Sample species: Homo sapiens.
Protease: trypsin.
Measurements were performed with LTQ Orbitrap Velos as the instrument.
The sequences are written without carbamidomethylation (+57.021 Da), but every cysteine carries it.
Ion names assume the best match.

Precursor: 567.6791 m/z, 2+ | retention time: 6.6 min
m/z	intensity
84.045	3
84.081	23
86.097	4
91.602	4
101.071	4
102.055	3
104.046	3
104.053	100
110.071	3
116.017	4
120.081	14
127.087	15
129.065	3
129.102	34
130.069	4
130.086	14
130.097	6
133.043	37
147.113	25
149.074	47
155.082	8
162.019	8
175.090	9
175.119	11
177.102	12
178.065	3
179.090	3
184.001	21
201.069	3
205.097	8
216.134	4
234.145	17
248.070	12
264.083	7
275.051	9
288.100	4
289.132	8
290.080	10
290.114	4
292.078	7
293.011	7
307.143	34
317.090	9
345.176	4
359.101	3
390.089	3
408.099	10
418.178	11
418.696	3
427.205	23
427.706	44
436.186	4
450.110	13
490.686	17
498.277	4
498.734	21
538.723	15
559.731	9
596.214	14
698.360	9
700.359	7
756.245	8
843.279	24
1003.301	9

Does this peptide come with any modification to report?
No, none.

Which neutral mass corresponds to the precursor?
By the relation M = (m/z − 1.00728) × 2, M is 1133.344 Da.

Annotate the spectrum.
147.113 y1 +K
307.143 y2 +C
436.186 y3 +E
596.214 y4 +C
756.245 y5 +C
843.279 y6 +S
1003.301 y7 +C
292.078 b2 +MC
129.102 y1-H2O
130.086 y1-NH3
289.132 y2-H2O
290.114 y2-NH3
418.178 y3-H2O
264.083 a2
390.089 int(CSC-H2O)
408.099 int(CSC)
450.110 int(CCE)
84.045 immonium E-H2O
84.081 immonium K-NH3
102.055 immonium E
104.053 immonium M
133.043 immonium C(cam)

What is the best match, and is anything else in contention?
MCSCCECK, 0.99

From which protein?
Collagen alpha-1(VI) chain (COL6A1, P12109), residues 603 to 610.

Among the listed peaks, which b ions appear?
b2.

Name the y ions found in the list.
y1, y2, y3, y4, y5, y6 and y7.